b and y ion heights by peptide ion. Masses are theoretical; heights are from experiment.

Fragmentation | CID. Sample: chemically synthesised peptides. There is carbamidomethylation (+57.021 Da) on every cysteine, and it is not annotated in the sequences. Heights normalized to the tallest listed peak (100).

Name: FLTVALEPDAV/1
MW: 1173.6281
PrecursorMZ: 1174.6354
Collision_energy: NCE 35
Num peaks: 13
401.203 11 y4+
461.276 4 b4+
530.246 13 y5+
532.313 2 b5+
643.330 100 y6+
645.397 7 b6+
714.367 11 y7+
774.440 85 b7+
813.435 7 y8+
871.492 4 b8+
914.483 7 y9+
986.519 13 b9+
1057.556 87 b10+

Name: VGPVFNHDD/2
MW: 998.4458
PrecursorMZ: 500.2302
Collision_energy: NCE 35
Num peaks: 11
254.150 2 b3+
353.218 3 b4+
386.131 3 y3+
422.185 100 y7++
433.711 6 b8++
450.696 15 y8++
647.242 15 y5+
746.310 3 y6+
751.389 1 b7+
843.363 6 y7+
900.385 5 y8+

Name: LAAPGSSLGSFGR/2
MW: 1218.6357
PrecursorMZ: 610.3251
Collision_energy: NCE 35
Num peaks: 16
185.128 2 b2+
256.166 4 b3+
379.209 1 y3+
466.241 2 y4+
482.746 100 y10++
497.272 1 b6+
518.265 47 y11++
523.262 6 y5+
584.304 1 b7+
636.346 2 y6+
697.388 2 b8+
723.378 3 y7+
810.410 2 y8+
867.432 2 y9+
964.485 21 y10+
1035.522 2 y11+

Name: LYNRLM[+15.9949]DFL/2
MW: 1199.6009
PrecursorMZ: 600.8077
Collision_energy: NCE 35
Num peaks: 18
277.155 5 b2+
279.170 9 y2+
330.695 1 b5++
391.198 1 b3+
394.197 4 y3+
461.726 16 b7++
535.260 100 b8++
541.233 8 y4+
544.266 9 y8++
547.299 9 b4+
654.317 4 y5+
660.383 13 b5+
807.418 28 b6+
810.418 5 y6+
922.445 21 b7+
924.461 26 y7+
1069.514 10 b8+
1087.524 3 y8+

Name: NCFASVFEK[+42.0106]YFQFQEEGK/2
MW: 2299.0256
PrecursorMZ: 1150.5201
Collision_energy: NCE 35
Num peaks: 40
333.177 1 y3+
422.149 7 b3+
462.219 8 y4+
493.186 10 b4+
580.218 6 b5+
590.278 15 y5+
644.787 7 b10++
673.325 1 y10++
679.287 7 b6+
718.321 2 b11++
737.346 32 y6+
782.350 6 b12++
811.380 3 y12++
826.355 8 b7+
855.885 3 b13++
860.914 7 y13++
865.405 38 y7+
904.430 6 y14++
919.914 5 b14++
955.398 10 b8+
984.435 5 b15++
1012.473 78 y8+
1013.483 18 y16++
1048.957 11 b16++
1077.467 8 b17++
1093.499 13 y17++
1125.503 34 b9+
1175.537 77 y9+
1288.567 26 b10+
1345.642 42 y10+
1435.635 15 b11+
1474.685 35 y11+
1563.694 15 b12+
1621.753 100 y12+
1710.762 11 b13+
1720.822 13 y13+
1807.854 24 y14+
1838.821 19 b14+
1878.891 6 y15+
1967.863 10 b15+

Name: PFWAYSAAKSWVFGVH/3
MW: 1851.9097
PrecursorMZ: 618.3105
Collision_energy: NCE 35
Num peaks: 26
245.128 7 b2+
312.167 2 y3+
431.208 5 b3+
459.235 6 y4+
502.245 5 b4+
515.777 2 y9++
551.296 2 y10++
555.274 2 b10++
558.303 6 y5+
594.812 8 y11++
648.314 2 b11++
665.308 3 b5+
676.343 18 y12++
697.848 1 b12++
711.862 24 y13++
744.383 5 y6+
752.340 2 b6+
799.893 2 b14++
804.902 100 y14++
823.377 2 b7+
831.415 9 y7+
849.427 2 b15++
878.436 19 y15++
894.414 3 b8+
959.510 2 y8+
1030.547 1 y9+

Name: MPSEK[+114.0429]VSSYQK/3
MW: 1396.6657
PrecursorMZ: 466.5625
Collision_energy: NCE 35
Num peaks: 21
147.113 1 y1+
229.101 3 b2+
275.171 1 y2+
306.653 7 y5++
316.133 2 b3+
344.160 8 b5++
356.187 6 y6++
393.694 32 b6++
437.210 11 b7++
438.235 11 y3+
445.175 6 b4+
477.256 3 y7++
480.726 2 b8++
525.267 20 y4+
585.293 11 y9++
612.299 64 y5+
626.287 5 b10++
633.820 100 y10++
687.313 7 b5+
711.367 6 y6+
786.381 5 b6+

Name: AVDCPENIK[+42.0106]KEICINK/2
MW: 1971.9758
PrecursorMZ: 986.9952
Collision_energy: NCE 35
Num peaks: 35
374.240 3 y3+
446.170 2 b4+
534.270 22 y4+
535.253 3 b9++
599.300 2 b10++
647.354 11 y5+
651.366 2 y10++
663.822 3 b11++
672.266 4 b6+
715.887 2 y11++
720.364 4 b12++
764.414 24 y12++
776.397 20 y6+
786.309 4 b7+
800.379 4 b13++
844.429 100 y13++
856.921 4 b14++
899.393 17 b8+
901.942 31 y14++
904.492 19 y7+
913.942 4 b15++
951.477 5 y15++
1069.498 12 b9+
1074.598 33 y8+
1187.682 8 y9+
1197.593 4 b10+
1301.725 14 y10+
1326.636 11 b11+
1430.767 3 y11+
1439.720 34 b12+
1527.820 23 y12+
1599.750 7 b13+
1712.835 12 b14+
1802.878 1 y14+
1826.878 2 b15+